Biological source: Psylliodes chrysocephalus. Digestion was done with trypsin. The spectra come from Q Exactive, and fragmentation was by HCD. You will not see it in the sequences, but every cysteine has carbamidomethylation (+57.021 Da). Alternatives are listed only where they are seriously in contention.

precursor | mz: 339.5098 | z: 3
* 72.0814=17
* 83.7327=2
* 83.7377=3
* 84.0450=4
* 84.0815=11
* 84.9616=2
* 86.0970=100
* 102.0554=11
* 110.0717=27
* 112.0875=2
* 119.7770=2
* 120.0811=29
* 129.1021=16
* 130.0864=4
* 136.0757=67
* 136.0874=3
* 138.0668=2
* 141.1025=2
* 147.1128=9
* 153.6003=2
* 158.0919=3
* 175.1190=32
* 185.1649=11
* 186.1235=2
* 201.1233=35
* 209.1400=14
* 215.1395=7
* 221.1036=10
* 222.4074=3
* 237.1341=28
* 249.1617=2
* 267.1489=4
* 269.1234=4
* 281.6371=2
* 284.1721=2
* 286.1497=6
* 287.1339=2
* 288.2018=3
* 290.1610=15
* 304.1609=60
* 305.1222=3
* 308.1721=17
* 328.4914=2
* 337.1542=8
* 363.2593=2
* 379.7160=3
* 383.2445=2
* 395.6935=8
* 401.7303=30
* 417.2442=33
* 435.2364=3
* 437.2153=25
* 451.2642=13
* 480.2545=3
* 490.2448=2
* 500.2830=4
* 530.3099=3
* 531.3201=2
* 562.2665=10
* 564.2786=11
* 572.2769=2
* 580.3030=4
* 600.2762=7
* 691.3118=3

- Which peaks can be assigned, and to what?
  175.1190 [y1], 304.1609 [y2], 417.2442 [y3], 580.3030 [y4], 237.1341 [b2], 308.1721 [b3], 437.2153 [b4], 600.2762 [b5], 158.0919 [y1-NH3], 286.1497 [y2-H2O], 287.1339 [y2-NH3], 290.1610 [b3-H2O], 209.1400 [a2], 72.0814 [imm V], 84.0450 [imm E-H2O], 86.0970 [imm L/I], 102.0554 [imm E], 110.0717 [imm H], 112.0875 [imm R-NH3], 136.0757 [imm Y]

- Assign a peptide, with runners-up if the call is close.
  {"HVAEYIER": "99%"}

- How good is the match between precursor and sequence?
  The error is -1.1 ppm relative to the theoretical m/z of 339.5102.